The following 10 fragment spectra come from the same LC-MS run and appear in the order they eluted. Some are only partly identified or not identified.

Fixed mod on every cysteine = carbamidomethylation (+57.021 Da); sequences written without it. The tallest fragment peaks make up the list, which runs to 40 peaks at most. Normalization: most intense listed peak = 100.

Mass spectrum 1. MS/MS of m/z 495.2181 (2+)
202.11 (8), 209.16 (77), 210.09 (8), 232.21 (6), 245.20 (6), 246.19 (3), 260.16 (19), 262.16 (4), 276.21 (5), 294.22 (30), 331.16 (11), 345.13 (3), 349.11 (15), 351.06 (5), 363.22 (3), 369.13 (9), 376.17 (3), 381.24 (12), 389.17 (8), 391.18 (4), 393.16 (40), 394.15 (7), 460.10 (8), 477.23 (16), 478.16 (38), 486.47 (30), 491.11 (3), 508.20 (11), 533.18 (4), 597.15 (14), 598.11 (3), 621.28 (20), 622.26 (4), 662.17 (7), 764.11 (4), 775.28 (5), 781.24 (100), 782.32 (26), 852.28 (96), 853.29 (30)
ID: HACLDMSR - very high, 99%
Chemical formula: C38H64N14O13S2 | Monoisotopic mass: 988.4219 Da | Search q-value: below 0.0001
Peak annotations: y2 (262.16), y3 (393.16), y4 (508.20), y5 (621.28), y6 (781.24), y6^2+ (391.18), y7 (852.28), b2 (209.16), b3 (369.13), b5 (597.15), y2-NH3 (245.20), y3-NH3 (376.17), y4-NH3 (491.11), b3-H2O (351.06), parent-H2O^2+ (486.47), y3 iso1 (394.15), b5 iso1 (598.11), y5 iso1 (622.26), y6 iso1 (782.32), y7 iso1 (853.29)

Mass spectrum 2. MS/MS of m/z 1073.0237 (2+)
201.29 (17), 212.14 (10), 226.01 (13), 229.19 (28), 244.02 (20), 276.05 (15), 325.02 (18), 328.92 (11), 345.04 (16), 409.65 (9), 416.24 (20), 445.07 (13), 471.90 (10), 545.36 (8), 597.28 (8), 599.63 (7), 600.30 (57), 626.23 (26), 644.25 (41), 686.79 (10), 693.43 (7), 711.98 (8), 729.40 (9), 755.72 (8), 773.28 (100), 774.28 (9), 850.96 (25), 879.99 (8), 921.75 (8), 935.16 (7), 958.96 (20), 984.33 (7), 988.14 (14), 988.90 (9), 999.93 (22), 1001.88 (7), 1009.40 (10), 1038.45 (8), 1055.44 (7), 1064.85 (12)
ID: DITDKAEPTGEKMEPNIEK - very high, 99%
Chemical formula: C90H149N23O35S | Monoisotopic mass: 2144.0307 Da | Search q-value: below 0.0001
Peak annotations: y2 (276.05), y5 (600.30), y6 (729.40), y12^2+ (686.79), y15^2+ (850.96), y17^2+ (958.96), b2 (229.19), b4 (445.07), b6 (644.25), b7 (773.28), b18^2+ (999.93), b6-H2O (626.23), b7 iso1 (774.28)

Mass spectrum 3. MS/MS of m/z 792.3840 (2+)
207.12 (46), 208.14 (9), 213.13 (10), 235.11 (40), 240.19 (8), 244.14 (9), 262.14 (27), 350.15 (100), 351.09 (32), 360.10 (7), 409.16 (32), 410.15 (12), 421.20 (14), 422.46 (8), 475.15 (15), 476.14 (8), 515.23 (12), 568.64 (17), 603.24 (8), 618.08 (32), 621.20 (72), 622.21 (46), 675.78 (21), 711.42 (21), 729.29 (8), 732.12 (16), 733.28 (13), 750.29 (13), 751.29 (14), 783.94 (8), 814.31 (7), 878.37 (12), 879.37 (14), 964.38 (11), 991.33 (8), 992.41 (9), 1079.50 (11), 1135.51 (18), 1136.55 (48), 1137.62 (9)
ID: YADVGSLKEPDFDK - very high, 99%
Chemical formula: C71H106N16O25 | Monoisotopic mass: 1582.7515 Da | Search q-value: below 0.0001
Peak annotations: y2 (262.14), y3 (409.16), y5 (621.20), y6 (750.29), y7 (878.37), y8 (991.33), y10 (1135.51), y11^2+ (618.08), y12^2+ (675.78), b2 (235.11), b3 (350.15), y2-H2O (244.14), y5-H2O (603.24), a2 (207.12), a4 (421.20), b3 iso1 (351.09), y3 iso1 (410.15)

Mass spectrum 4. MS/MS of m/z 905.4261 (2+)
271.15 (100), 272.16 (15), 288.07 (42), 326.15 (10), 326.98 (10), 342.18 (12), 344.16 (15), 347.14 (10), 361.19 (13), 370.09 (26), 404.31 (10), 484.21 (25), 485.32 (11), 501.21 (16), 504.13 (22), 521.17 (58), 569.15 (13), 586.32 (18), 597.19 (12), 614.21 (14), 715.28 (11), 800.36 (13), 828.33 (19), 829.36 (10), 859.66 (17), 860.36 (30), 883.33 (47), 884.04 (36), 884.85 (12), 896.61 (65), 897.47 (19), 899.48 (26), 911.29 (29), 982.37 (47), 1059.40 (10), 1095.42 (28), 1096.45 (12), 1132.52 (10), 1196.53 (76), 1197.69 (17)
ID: MRVNITLACTECGER - very high, 99%
Chemical formula: C71H124N24O25S3 | Monoisotopic mass: 1808.8332 Da | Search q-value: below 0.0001
Peak annotations: y3 (361.19), y4 (521.17), y7 (911.29), y8 (982.37), y9 (1095.42), y10 (1196.53), b2 (288.07), b4 (501.21), b5 (614.21), b6 (715.28), b7 (828.33), b8 (899.48), b9 (1059.40), y3-NH3 (344.16), y4-NH3 (504.13), b2-NH3 (271.15), b3-NH3 (370.09), b4-NH3 (484.21), b5-NH3 (597.19), a5 (586.32), a10 (1132.52), parent-H2O^2+ (896.61), b4-NH3 iso1 (485.32), b7 iso1 (829.36), y9 iso1 (1096.45), y10 iso1 (1197.69)

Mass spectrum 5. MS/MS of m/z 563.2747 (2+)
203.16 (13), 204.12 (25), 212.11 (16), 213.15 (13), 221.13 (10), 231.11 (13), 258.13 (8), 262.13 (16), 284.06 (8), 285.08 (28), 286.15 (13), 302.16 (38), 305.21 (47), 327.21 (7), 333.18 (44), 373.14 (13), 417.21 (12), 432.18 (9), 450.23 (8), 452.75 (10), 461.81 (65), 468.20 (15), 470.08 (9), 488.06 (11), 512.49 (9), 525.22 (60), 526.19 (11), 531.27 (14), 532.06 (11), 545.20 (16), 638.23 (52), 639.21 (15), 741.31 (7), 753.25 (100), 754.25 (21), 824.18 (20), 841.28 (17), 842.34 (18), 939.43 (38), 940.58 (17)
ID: HM(+15.99)LTDFFAK - high, 90%
Chemical formula: C52H76N12O14S | Monoisotopic mass: 1124.5325 Da | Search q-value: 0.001
Peak annotations: y4 (512.49), y7 (841.28), b2 (285.08)

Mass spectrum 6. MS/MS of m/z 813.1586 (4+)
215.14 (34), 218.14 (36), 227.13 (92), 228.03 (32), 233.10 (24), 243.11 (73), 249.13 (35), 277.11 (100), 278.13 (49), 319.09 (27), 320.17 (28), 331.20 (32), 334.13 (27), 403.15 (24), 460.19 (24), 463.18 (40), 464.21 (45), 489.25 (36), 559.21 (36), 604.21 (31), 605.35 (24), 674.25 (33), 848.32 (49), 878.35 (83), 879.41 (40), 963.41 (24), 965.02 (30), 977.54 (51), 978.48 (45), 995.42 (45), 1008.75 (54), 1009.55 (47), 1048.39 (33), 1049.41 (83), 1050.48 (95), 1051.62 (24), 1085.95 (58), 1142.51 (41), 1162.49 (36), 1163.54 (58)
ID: LIMGTSADYKPFEYKEGDNIVGFDVELAK - high, 90%
Chemical formula: C148H225N33O47S | Monoisotopic mass: 3248.5951 Da | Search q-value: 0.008
Peak annotations: y2 (218.14), y3 (331.20), y4 (460.19), y5 (559.21), y8 (878.35), y9 (977.54), y9^2+ (489.25), y17^2+ (963.41), y19^2+ (1085.95), y26^3+ (965.02), y27^3+ (1008.75), b2 (227.13), y6 or b7 (674.25), y8 iso1 (879.41)

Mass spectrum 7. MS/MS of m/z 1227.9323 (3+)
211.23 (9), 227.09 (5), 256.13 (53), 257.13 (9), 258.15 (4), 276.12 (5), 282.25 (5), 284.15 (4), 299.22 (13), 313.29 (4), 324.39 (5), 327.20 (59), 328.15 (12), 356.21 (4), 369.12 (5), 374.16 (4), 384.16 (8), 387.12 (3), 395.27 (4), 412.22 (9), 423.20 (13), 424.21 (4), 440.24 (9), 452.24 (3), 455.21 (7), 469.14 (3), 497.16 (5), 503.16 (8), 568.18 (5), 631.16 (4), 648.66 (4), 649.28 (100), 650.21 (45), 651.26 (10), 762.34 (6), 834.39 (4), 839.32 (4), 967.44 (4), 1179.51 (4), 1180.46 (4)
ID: AALAIGADGVMAEVHPDPSVALSDSAQQM(+15.99)AIPEFEK - low, 55%; else AALAIGADGVM(+15.99)AEVHPDPSVALSDSAQQMAIPEFEK - very low, 35%
Same sequence; the site is what is uncertain.
Peak annotations (first sequence): y2 (276.12), y3 (423.20), y5 (649.28), y6 (762.34), b3 (256.13), b4 (327.20), b5 (440.24), b6 (497.16), b7 (568.18), b10 (839.32), a4 (299.22), a5 (412.22), y3 iso1 (424.21), y5 iso1 (650.21)

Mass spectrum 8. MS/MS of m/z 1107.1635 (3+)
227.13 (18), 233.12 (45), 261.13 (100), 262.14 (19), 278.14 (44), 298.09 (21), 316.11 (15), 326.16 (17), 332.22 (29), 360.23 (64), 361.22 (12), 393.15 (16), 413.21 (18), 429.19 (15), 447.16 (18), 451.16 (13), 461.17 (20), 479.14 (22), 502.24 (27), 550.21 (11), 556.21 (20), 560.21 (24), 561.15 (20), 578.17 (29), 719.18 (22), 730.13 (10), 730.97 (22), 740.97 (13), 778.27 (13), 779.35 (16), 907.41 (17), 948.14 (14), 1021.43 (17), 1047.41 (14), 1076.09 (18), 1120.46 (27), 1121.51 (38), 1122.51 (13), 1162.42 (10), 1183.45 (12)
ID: SMPYVPPMPNLQENVYPEADVNDYYDMK - high, 90%
Chemical formula: C148H215N33O48S3 | Monoisotopic mass: 3318.4559 Da | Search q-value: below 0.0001
Peak annotations: y2 (278.14), y3 (393.15), y4 (556.21), y5 (719.18), y5^2+ (360.23), y8 (1047.41), y9 (1162.42), b3 (316.11), b4 (479.14), b5 (578.17), y2-NH3 (261.13), b3-H2O (298.09), b4-H2O (461.17), b5-H2O (560.21), a4 (451.16), a5 (550.21)

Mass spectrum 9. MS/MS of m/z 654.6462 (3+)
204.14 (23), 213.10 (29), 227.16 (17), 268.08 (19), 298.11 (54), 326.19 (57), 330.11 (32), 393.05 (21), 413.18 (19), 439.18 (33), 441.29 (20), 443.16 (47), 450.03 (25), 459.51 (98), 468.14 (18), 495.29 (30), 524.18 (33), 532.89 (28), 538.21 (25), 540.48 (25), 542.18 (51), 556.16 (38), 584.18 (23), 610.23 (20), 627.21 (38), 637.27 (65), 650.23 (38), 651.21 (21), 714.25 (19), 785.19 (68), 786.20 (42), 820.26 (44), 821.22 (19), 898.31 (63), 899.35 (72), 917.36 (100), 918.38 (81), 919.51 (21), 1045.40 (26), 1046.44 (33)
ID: HGFAEWGLFPGIAEMDGK - very high, 99%
Chemical formula: C91H128N22O25S | Monoisotopic mass: 1960.9142 Da | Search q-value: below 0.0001
Peak annotations: y2 (204.14), y4 (450.03), y6 (650.23), y8 (820.26), y9 (917.36), y9^2+ (459.51), y10^2+ (532.89), b4 (413.18), b5 (542.18), b7 (785.19), b7^2+ (393.05), b8 (898.31), b9 (1045.40), y6 iso1 (651.21), b7 iso1 (786.20), y8 iso1 (821.22)

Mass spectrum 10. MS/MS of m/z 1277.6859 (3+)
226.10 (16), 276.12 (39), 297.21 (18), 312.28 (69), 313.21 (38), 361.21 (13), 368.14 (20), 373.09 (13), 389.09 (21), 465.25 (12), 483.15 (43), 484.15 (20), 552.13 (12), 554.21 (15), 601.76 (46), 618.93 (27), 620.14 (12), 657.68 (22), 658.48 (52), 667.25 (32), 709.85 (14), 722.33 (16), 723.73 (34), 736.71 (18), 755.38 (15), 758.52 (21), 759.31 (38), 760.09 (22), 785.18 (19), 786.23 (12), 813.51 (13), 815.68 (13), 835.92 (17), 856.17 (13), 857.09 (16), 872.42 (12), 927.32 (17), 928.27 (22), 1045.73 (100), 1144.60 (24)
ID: GAFLPSKGESAVGLMALIPQAADALSVPVIAAGGMIDHR - high, 90%
Chemical formula: C170H280N46O50S2 | Monoisotopic mass: 3830.0223 Da | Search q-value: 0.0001
Peak annotations: y2 (312.28), y7 (785.18), y8 (856.17), y9 (927.32), y12^2+ (618.93), b3 (276.12), b4 (389.09), b8 (758.52), b12 (1144.60), b13^2+ (601.76), b15^2+ (723.73), b16^2+ (759.31), b17^2+ (815.68), a4 (361.21), y7 iso1 (786.23)

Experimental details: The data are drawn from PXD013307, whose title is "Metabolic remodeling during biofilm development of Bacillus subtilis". Source organism: Bacillus subtilis subsp. subtilis NCIB 3610 = ATCC 6051 = DSM 10. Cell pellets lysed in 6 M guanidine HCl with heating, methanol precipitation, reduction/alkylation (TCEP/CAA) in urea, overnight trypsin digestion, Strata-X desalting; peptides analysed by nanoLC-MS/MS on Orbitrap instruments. Conditions of this sample: strain: NCIB 3610; material: pellicle biofilm cells; time: 32 h. The peptides result from digestion with trypsin. Fragmentation was done with HCD. Fragment tolerance: 0.5 m/z.